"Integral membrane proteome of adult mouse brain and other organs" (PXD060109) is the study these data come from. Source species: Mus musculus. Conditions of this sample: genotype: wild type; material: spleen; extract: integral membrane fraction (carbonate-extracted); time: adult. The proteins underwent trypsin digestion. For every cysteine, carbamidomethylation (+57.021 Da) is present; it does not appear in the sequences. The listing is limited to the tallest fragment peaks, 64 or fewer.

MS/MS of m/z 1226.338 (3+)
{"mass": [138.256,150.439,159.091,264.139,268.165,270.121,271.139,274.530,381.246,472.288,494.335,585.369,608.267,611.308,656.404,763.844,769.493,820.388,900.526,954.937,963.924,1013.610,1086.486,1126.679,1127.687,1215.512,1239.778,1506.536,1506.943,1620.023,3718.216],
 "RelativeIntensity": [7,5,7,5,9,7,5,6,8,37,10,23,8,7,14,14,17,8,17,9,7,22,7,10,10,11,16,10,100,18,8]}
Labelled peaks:
- y4, 472.288
- y5 +L, 585.369
- y6 +A, 656.404
- y7 +I, 769.493
- y8 +M, 900.526
- y9 +I, 1013.610
- y10 +L, 1126.679
- y11 +I, 1239.778
- y14 +PAV, 1506.943
- y15 +L, 1620.023
- b10, 1086.486
- b11 +E, 1215.512
- b11²⁺, 608.267
- b14-H2O²⁺, 763.844
- b15-H2O²⁺, 820.388
- int PAV, 268.165
- int LPAV, 381.246
- int PAVIL, 494.335
- immonium W, 159.091
- y10 13C, 1127.687
Best match: LTHTSTMDAQEVETIWTILPAVILIMIALPSLR
How sure: 0.90
Bonds covered: 12 of 32 | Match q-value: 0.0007 | Source protein: Cytochrome c oxidase subunit 2 (Mtco2, P00405) | Protein positions: 50-82 | Measured neutral mass: 3675.992 Da | Residues the ladder does not order: L1-Q10, V12-I18, P20-V22, P30-R33